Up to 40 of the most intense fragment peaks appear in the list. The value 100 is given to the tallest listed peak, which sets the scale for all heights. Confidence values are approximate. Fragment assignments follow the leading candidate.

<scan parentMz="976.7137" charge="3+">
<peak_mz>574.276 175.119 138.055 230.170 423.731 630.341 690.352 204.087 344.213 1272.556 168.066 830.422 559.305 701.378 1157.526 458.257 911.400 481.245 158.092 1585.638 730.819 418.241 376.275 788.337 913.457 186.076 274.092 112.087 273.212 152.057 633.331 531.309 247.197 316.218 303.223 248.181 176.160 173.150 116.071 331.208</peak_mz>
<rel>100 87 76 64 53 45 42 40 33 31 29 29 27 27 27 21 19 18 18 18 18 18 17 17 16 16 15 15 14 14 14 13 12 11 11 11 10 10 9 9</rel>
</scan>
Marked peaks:
  175.119 y1
  331.208 y3
  418.241 y4
  633.331 y7
  690.352 y8
  423.731 y9²⁺
  481.245 y10²⁺
  574.276 y12²⁺
  344.213 b1
  458.257 b2
  559.305 b3
  630.341 b4
  701.378 b5
  830.422 b6
  158.092 y1-NH3
  730.819 y15-H3PO4²⁺
  788.337 y16-H3PO4²⁺
  913.457 b7-H3PO4
  1157.526 b9-H3PO4
  1272.556 b10-H3PO4
  316.218 a1
  531.309 a3
  112.087 immonium R-NH3
  230.170 intact tag
Proposed sequence: [TMT6plex]-NNTAAET[Phospho]EDDES[Phospho]DGEDRGGGTSGVR
Match probability: 0.99
Mods: a TMT 6/10/11-plex tag on the N-terminus, phosphorylation on T7 and phosphorylation on S12 | Formula: C103[13C]4H173N34[15N]O57P2 | Theoretical neutral mass: 2927.1294 Da | Precursor error: -3.5 ppm | Share of listed intensity explained: 70% | Backbone bonds with an ion: 14 of 24 | Measured neutral mass: 2927.119 Da | Stretches of unproven order: T7-D13, G14-E15, G19-T21, G23-V24

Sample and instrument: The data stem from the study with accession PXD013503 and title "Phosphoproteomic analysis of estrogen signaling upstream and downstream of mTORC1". Sample from Homo sapiens. Conditions of this sample: strain: MCF-7; material: cells; mixed conditions: estrogen; estrogen plus rapamycin. MS/MS acquired on Q Exactive.